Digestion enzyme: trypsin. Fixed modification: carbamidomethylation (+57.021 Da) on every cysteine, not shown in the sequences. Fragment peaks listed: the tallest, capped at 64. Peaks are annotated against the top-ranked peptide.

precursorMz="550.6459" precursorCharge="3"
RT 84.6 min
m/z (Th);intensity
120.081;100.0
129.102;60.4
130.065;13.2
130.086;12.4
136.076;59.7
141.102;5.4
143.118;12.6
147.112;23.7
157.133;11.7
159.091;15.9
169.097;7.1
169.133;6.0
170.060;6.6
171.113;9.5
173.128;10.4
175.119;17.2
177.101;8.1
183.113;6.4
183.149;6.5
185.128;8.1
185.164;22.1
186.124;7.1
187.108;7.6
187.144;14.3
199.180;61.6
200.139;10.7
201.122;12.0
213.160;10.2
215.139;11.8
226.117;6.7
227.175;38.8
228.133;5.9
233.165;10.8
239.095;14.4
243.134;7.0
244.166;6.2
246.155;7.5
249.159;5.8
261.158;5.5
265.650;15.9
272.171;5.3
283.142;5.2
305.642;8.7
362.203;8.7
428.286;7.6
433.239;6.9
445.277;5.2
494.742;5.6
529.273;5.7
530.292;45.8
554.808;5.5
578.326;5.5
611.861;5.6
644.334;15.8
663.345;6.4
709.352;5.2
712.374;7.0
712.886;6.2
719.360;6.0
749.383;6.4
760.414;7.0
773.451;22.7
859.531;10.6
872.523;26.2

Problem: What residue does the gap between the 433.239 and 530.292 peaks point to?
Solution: With a residue mass of 97.053, proline (P) matches the gap of 97.053.

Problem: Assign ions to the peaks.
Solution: 147.112 y1 +K, 362.203 y4 +GSA, 433.239 y5 +A, 530.292 y6 +P, 265.650 y6++, 644.334 y7 +N, 712.374 y13++, 227.175 b2 +IL, 859.531 b7, 129.102 y1-H2O, 130.086 y1-NH3, 200.139 y2-H2O, 201.122 y2-NH3, 760.414 y14-NH3++, 199.180 a2, 141.102 internal PA-CO, 169.097 internal PA, 185.164 internal LV-CO, 213.160 internal LV, 215.139 internal LE-CO, 226.117 internal PAG, 243.134 internal LE, 120.081 imm F, 136.076 imm Y

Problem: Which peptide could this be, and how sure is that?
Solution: ILVKLEYFNPAGSAK [99%]

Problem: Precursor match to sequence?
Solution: Against the calculated m/z of 550.6469, the error is -1.8 ppm.

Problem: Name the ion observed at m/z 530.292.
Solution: m/z 530.292 represents y6, namely the last 6 residues (PAGSAK), charge 1+.

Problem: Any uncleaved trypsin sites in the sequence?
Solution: Yes; the enzyme missed 1, after K4.

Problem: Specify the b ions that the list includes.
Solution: b2 and b7.